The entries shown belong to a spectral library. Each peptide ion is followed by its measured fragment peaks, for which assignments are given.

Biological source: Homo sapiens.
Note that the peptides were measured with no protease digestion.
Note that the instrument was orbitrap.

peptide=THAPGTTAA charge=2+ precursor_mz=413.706
70.0658 (263) <imm(P)>
72.0813 (88)
74.0607 (182) <a1>
83.6716 (60)
83.6849 (95)
83.6908 (90)
84.0449 (61)
84.0812 (219)
86.0969 (141)
88.0762 (106)
90.0555 (155) <y1>
100.1124 (88)
110.0715 (93) <imm(H)>
129.1024 (300)
130.7549 (107)
130.7607 (76)
130.7697 (93)
136.0757 (72)
145.0971 (55)
161.0921 (355) <y2>
173.0921 (92)
184.0733 (81)
201.0873 (96)
228.1229 (175)
239.1137 (163) <b2>
310.1508 (419) <b3>
337.1750 (105)
396.1855 (63)
410.2023 (55)
496.2509 (57)
547.2623 (94) <b6-H2O>
604.2847 (62)
624.3455 (59)
630.2959 (1000)
648.3104 (443) <b7-H2O>
666.3228 (60) <b7>
701.3330 (91)
719.3456 (58) <b8-H2O>
826.4418 (91)
1021.6147 (86)
P(correct): 99%

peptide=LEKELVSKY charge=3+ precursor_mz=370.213
120.0811 (83)
129.1025 (509)
136.0760 (132) <imm(Y)>
155.0108 (56)
155.1070 (53)
165.0551 (38)
173.1177 (69)
175.1192 (19)
180.1388 (36)
182.0815 (41) <y1>
198.1493 (45)
215.1395 (40) <a2>
216.1347 (149)
229.1440 (1000)
240.1349 (85)
243.1348 (37) <b2>
258.1454 (24)
309.1106 (228)
310.1776 (54) <y2>
334.1425 (132)
352.1530 (218)
356.1991 (22)
387.1881 (26)
395.2403 (31)
397.2089 (91) <y3>
443.2403 (19)
454.2682 (23)
472.2796 (36) <a4>
482.2626 (36) <b4-H2O>
496.2778 (38) <y4>
500.2723 (53) <b4>
563.2724 (21)
574.3329 (33)
585.3640 (33) <a5>
609.3635 (22) <y5>
613.3575 (18) <b5>
639.4087 (19)
711.3923 (26)
738.4056 (25) <y6>
865.4982 (19)
P(correct): 99%